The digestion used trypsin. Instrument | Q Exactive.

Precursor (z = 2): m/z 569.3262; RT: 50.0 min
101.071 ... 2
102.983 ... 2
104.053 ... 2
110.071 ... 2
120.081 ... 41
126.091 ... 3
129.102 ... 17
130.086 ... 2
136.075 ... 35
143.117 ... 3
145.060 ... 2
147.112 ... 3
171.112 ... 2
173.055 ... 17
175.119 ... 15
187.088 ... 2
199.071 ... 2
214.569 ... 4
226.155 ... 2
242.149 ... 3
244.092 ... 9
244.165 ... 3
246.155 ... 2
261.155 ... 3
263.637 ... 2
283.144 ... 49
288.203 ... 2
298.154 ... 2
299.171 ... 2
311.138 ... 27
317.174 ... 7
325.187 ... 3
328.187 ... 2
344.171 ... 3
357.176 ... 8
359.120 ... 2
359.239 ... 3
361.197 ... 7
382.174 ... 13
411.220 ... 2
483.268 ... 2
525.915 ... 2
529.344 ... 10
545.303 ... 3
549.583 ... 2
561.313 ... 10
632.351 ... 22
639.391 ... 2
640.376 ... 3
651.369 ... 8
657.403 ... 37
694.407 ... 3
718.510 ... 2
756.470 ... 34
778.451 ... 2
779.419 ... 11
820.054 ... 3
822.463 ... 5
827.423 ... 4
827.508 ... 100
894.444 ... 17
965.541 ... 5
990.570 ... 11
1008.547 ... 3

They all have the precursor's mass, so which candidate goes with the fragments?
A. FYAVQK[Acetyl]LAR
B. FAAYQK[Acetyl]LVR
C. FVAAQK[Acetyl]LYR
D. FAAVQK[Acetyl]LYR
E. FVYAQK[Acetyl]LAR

Which one? A, FYAVQK[Acetyl]LAR. b and y ions matched in the spectrum: 10 for A, 2 for B, 2 for C, 2 for D and 7 for E.

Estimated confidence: good, 90%
Assignments: 101.071 imm Q, 120.081 imm F, 126.091 imm K(ac)-NH3, 136.075 imm Y, 143.117 imm K(ac), 171.112 int(AV), 175.119 y1, 246.155 y2, 283.144 a2, 299.171 int(QK[Acetyl]), 311.138 b2, 359.239 y3, 382.174 b3, 529.344 y4, 640.376 y5-NH3, 657.403 y5, 756.470 y6, 827.508 y7, 990.570 y8